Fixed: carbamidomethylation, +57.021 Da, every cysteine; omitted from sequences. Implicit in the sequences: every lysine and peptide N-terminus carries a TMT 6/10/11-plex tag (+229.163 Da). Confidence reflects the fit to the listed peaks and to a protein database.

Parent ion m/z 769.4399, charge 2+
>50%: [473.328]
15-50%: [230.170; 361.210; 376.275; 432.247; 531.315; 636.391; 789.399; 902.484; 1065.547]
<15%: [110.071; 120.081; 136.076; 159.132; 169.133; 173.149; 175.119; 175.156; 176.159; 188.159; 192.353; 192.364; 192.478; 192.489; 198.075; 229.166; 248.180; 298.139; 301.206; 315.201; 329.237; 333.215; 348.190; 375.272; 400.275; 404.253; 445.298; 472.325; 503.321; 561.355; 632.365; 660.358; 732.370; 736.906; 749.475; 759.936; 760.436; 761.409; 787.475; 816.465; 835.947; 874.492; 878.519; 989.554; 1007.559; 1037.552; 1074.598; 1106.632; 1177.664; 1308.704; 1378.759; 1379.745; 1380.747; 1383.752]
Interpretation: MAVEELYPK
Est. probability: 0.99
Modifications: only the fixed ones; Elemental formula: C65[13C]8H118N12[15N]2O19S; Theoretical neutral mass: 1536.8627 Da; Error: +1.6 ppm; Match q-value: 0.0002; Source protein: diguanylate cyclase (DQK91_20835, A0A6P1ZAX4); Position in protein: 288-296; Organism: Oceanidesulfovibrio marinus; Measured neutral mass: 1536.865 Da
Fragment assignments: Imm-Y = 136.08, tag ion = 230.17, a1 = 333.22, b1 = 361.21, y1 = 376.28, a2 = 404.25, b2 = 432.25, y2 = 473.33, a3 = 503.32, b3 = 531.32, a4 = 632.37, y3 = 636.39, b4 = 660.36, y4 = 749.48, precursor-H2O(2+) = 760.44, a5 = 761.41, b5 = 789.40, a6 = 874.49, y5 = 878.52, b6 = 902.48, y6-H2O = 989.55, y6 = 1007.56, a7 = 1037.55, b7 = 1065.55, y7 = 1106.63, y8 = 1177.66

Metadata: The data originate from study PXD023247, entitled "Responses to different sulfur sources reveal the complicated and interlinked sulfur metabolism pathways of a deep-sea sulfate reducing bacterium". The sample derives from Oceanidesulfovibrio marinus. Sample conditions: run type: fraction series; strain: CS1; material: cells. The enzyme used for digestion was trypsin. Fragmentation was carried out by HCD, with Q Exactive Plus as the instrument.